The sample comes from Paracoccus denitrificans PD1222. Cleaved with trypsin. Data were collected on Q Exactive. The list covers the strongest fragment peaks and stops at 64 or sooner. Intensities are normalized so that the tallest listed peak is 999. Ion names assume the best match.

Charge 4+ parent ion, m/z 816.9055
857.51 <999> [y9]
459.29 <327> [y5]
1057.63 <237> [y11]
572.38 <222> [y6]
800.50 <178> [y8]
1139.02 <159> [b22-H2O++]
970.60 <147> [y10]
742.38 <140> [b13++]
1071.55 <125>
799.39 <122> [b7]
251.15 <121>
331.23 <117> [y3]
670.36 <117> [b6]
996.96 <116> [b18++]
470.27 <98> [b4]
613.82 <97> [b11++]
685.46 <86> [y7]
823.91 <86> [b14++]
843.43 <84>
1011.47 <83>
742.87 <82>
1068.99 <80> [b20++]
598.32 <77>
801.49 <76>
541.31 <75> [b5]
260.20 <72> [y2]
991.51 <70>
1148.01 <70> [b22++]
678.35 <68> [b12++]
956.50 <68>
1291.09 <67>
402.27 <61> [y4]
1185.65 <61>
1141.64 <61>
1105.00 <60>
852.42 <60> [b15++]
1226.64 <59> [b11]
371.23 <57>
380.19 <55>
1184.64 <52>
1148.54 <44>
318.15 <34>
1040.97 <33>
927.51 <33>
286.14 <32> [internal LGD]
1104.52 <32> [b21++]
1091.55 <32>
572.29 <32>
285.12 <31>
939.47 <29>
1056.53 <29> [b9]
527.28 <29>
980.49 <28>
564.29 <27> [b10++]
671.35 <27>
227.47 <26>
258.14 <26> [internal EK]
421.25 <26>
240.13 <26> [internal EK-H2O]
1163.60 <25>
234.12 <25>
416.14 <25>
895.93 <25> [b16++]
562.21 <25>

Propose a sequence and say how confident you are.
AREIAEEKEAVEQYGSSDSGASLGDILGAALK (confidence 90%)

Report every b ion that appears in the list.
b4, b5, b6, b7, b9, b10, b11, b12, b13, b14, b15, b16, b18, b20, b21 and b22.

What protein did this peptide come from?
30S ribosomal protein S1 (Pden_3786, A1B8K8), residues 537 to 568.